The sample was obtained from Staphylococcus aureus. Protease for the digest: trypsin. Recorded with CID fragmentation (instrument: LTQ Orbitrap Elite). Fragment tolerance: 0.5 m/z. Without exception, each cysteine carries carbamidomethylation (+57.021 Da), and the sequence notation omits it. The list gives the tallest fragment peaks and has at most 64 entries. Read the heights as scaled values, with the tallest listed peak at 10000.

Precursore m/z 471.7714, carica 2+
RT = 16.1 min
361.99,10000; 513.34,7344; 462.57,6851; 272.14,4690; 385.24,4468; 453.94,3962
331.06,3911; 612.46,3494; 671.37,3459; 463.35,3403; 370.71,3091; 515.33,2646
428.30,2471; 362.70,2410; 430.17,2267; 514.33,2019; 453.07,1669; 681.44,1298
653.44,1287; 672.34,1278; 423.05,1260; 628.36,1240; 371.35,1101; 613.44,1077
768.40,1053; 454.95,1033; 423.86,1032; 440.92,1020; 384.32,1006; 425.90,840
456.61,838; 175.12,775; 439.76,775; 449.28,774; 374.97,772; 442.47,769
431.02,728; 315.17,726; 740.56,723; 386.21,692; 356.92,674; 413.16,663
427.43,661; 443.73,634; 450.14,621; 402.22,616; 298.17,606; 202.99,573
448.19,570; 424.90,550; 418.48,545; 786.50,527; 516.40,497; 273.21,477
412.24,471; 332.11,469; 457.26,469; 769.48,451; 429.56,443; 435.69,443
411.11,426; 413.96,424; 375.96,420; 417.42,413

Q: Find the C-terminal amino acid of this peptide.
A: Arginine, written R.

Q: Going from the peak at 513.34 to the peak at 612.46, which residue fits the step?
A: A residue mass of 99.07, that of valine (V), matches the observed gap of 99.12.

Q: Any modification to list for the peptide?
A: No modifications to list.

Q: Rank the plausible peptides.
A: SDQVKIPR
Certainty: 0.99

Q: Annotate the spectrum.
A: 272.14: y2, 385.24: y3, 513.34: y4, 612.46: y5, 740.56: y6, 370.71: y6^2+, 428.30: y7^2+, 202.99: b2, 331.06: b3, 430.17: b4, 671.37: b6, 768.40: b7, 412.24: b4-H2O, 413.16: b4-NH3, 653.44: b6-H2O, 402.22: a4, 462.57: prec-H2O^2+, 386.21: y3 isotope, 431.02: b4 isotope, 514.33: y4 isotope, 613.44: y5 isotope, 672.34: b6 isotope, 769.48: b7 isotope